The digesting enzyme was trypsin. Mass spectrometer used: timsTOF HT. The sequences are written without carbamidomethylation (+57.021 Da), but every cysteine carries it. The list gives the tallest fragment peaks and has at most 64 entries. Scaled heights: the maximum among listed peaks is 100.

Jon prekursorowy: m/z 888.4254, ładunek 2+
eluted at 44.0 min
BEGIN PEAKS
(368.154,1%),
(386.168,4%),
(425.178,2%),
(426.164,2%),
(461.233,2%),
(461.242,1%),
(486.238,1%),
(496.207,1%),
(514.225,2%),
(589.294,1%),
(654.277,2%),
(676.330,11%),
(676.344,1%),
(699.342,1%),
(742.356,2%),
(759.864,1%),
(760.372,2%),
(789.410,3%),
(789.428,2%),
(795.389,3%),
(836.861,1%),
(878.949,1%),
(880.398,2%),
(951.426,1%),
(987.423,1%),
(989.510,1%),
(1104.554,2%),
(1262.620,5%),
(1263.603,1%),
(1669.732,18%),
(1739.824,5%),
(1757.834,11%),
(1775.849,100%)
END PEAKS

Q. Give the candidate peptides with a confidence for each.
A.
* EGAQGAGTDSLLSQENAK | confident, 99%

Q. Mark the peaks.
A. 1775.849 p | 676.330 y6 | 1262.620 y12 | 386.168 b4 | 789.410 y7 | 795.389 y16²⁺ | 654.277 b8-H2O | 760.372 y15²⁺ isotope | 425.178 b5-H2O | 426.164 b5-NH3 | 514.225 b6 | 1104.554 y10 | 461.233 y4 | 496.207 b6-H2O | 759.864 y15²⁺ | 987.423 b11 | 589.294 y5 | 368.154 b4-H2O | 989.510 y9

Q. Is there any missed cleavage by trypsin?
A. Missed cleavages: none.